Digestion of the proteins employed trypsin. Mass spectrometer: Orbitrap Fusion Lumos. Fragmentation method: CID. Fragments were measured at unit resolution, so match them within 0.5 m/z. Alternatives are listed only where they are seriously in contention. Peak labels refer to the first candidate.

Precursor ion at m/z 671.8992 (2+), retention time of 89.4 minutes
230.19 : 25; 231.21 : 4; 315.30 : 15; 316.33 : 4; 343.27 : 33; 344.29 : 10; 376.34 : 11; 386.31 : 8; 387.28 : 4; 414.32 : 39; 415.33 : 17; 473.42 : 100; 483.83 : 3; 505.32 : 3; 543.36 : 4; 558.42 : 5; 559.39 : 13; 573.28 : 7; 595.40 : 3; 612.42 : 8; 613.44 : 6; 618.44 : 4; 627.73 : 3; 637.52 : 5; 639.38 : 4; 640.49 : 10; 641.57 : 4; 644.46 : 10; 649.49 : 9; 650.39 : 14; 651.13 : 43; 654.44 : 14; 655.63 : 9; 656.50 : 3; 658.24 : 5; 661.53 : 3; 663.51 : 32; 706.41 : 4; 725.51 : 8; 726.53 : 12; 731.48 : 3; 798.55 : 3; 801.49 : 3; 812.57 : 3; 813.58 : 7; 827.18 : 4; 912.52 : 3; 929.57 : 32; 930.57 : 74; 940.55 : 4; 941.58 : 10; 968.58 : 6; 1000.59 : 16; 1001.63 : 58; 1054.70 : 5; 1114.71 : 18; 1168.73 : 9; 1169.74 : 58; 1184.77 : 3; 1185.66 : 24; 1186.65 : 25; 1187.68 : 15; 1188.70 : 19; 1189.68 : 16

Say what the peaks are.
618.44 (y5+), 731.48 (y6+), 929.57 (y8+), 1000.59 (y9+), 343.27 (b1+), 414.32 (b2+), 612.42 (b4+), 725.51 (b5+), 812.57 (b6+), 940.55 (b7+), 1168.73 (b9+), 315.30 (a1+)

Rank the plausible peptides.
[TMT6plex]-LAPTLSQLDR - secure